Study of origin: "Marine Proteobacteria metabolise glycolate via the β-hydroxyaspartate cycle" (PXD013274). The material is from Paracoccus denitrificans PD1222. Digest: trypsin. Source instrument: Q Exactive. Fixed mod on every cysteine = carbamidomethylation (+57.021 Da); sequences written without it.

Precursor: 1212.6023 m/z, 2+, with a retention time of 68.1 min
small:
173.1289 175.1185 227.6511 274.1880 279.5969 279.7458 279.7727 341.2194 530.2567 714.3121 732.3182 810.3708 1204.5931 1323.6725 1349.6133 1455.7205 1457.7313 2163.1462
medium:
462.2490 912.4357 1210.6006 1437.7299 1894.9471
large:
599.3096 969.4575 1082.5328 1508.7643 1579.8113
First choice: SINSQSDIAANLQIGPTDHGMVR
Confidence: firm, 99%
Other candidates: none in contention
Calculated monoisotopic mass: 2423.1863 Da | Matched intensity: 86% | Backbone bonds with an ion: 14 of 22 | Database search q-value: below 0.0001
Annotation: 175.1185 y1 | 274.1880 y2 | 462.2490 y4 | 599.3096 y5 | 912.4357 y8 | 969.4575 y9 | 1082.5328 y10 | 1210.6006 y11 | 1323.6725 y12 | 1437.7299 y13 | 1508.7643 y14 | 1579.8113 y15 | 1894.9471 y18 | 530.2567 b5 | 732.3182 b7 | 714.3121 b7-H2O | 173.1289 a2